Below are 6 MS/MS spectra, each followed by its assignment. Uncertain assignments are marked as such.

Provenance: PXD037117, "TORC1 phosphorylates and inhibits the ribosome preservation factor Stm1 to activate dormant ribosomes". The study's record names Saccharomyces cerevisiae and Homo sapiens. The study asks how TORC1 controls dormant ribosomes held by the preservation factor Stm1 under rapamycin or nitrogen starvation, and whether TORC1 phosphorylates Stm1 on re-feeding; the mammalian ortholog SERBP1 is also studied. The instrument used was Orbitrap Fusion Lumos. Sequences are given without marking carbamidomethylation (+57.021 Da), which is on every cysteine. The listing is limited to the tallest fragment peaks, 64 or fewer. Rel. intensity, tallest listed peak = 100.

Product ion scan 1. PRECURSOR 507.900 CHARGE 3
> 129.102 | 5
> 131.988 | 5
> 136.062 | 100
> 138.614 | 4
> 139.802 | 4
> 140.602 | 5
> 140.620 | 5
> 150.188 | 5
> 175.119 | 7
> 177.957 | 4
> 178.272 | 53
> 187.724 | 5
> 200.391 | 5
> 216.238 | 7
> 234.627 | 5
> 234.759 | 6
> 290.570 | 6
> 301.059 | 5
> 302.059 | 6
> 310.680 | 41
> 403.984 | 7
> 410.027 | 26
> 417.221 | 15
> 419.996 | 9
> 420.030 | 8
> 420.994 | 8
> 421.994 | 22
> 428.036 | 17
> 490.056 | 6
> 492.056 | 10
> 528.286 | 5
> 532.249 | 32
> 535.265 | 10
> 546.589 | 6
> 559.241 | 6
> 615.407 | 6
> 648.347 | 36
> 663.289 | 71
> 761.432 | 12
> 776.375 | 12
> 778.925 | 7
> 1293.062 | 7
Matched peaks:
y1: 175.119
y3: 417.221
y4: 532.249
y5: 663.289
y6: 776.375
b6-H3PO4: 535.265
b7-H3PO4: 648.347
b8-H3PO4: 761.432
Putative IDs:
1. HS[Phospho]VAASLLMDNQR | possible
2. HSVAAS[Phospho]LLMDNQR | possible
Positional isomers that this scan does not fully resolve.
Measured neutral mass: 1520.678 Da

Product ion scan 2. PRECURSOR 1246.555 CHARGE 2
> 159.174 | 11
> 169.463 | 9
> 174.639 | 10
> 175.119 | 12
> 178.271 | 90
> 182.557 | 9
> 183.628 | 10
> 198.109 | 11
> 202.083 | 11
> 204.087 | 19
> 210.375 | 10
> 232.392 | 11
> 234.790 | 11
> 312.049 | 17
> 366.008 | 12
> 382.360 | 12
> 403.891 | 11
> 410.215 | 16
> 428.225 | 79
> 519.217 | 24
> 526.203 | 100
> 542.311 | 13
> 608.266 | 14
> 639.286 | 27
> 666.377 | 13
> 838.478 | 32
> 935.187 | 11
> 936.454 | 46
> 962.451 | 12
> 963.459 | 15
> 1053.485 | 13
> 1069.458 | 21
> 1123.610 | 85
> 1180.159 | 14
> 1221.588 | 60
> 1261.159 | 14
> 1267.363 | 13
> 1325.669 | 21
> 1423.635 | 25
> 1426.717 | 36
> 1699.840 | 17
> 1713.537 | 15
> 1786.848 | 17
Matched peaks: no ion series assigned
Putative IDs: no reliable match
Measured neutral mass: 2491.095 Da

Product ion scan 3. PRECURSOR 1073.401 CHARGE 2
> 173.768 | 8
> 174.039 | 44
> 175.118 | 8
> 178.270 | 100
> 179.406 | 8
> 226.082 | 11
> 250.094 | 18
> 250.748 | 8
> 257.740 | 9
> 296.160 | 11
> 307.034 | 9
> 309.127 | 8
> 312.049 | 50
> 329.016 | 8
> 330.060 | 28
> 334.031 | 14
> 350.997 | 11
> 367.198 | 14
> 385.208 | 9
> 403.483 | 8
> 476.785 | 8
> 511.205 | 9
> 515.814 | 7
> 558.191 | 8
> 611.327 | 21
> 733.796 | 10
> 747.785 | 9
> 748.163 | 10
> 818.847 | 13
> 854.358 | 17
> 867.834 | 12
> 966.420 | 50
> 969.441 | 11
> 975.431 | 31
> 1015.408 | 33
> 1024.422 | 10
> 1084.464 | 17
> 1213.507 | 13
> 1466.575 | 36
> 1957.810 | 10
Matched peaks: no ion series assigned
Putative IDs: unknown
Measured neutral mass: 2144.787 Da

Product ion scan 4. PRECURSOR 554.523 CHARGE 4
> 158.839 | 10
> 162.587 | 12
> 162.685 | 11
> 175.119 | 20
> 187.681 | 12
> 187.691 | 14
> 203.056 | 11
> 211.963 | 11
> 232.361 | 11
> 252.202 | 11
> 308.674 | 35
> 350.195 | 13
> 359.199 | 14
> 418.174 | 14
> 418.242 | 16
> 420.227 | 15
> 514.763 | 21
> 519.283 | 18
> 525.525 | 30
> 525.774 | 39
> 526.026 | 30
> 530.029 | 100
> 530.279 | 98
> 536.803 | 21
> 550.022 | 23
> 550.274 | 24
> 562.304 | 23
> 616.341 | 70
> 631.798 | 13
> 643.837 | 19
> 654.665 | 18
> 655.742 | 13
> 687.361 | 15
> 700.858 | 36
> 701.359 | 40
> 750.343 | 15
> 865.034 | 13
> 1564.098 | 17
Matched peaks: no ion series assigned
Putative IDs: no confident match
Measured neutral mass: 2214.063 Da

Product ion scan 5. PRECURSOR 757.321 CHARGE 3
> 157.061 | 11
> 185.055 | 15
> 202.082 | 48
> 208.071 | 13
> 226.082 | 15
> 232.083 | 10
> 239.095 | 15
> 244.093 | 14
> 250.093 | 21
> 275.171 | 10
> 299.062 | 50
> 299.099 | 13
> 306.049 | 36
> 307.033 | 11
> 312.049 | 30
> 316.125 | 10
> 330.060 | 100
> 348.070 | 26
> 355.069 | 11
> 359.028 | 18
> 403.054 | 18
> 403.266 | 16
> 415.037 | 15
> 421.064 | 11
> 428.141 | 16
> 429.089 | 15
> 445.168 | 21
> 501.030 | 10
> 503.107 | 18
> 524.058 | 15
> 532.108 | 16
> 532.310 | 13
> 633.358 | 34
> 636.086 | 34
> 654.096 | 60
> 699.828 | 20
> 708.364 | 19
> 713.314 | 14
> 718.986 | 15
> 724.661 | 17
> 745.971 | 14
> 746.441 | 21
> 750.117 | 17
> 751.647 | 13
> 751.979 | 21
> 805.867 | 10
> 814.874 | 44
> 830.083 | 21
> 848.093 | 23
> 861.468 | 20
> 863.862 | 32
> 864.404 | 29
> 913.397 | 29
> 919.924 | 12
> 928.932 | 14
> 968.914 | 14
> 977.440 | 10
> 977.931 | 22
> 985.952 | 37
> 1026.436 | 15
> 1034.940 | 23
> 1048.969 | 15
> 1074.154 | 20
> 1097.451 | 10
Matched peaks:
y2: 275.171
y3: 403.266
y4: 532.310
y5: 633.358
y6: 746.441
y7: 861.468
y14^2: 863.862
y15^2: 913.397
y17^2: 1034.940
b2: 202.082
b3: 316.125
b4: 445.168
y12-H3PO4^2: 699.828
y14-H3PO4^2: 814.874
y15-H3PO4^2: 864.404
y16-H3PO4^2: 928.932
y16-H2O^2: 968.914
y17-H3PO4^2: 985.952
y17-NH3^2: 1026.436
b2-NH3: 185.055
b3-NH3: 299.099
b4-NH3: 428.141
parent-H3PO4^3: 724.661
parent-NH3^3: 751.647
int(NE-H2O): 226.082
int(NE): 244.093
parent-NH3^3 M+1: 751.979
Putative IDs:
1. SNNEVTEHS[Phospho]DSEDLTEKQK | likely
2. SNNEVTEHSDS[Phospho]EDLTEKQK | unlikely
Positional isomers that this scan does not fully resolve.
Measured neutral mass: 2268.941 Da

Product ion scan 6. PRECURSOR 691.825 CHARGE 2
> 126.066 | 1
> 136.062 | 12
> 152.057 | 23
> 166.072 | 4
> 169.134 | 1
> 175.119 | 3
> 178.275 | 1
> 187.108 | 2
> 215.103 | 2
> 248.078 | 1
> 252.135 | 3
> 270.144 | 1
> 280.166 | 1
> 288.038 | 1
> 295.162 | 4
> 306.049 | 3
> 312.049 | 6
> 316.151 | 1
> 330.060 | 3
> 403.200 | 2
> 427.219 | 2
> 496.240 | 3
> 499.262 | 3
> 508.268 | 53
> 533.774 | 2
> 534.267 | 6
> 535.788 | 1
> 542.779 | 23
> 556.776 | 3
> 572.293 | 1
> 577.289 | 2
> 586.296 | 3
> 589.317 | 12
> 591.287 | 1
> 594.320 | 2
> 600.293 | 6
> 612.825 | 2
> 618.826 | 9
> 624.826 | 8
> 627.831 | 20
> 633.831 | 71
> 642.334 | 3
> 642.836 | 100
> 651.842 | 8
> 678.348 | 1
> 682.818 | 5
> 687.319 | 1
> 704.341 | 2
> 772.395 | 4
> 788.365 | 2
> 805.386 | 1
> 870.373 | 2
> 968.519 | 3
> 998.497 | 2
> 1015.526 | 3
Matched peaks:
y1: 175.119
y5: 589.317
y6: 704.341
y7: 805.386
y7^2: 403.200
y9: 1015.526
y9^2: 508.268
y5-NH3: 572.293
y6-NH3: 687.319
y7-NH3: 788.365
y9-NH3: 998.497
y9-H2O^2: 499.262
y10-H3PO4^2: 542.779
y11-H3PO4^2: 586.296
b3-H3PO4: 270.144
parent-H3PO4^2: 642.836
parent-H2O^2: 682.818
int(PLTD): 427.219
Putative IDs:
1. LSS[Phospho]PLTDSGNRR | confident
Measured neutral mass: 1381.635 Da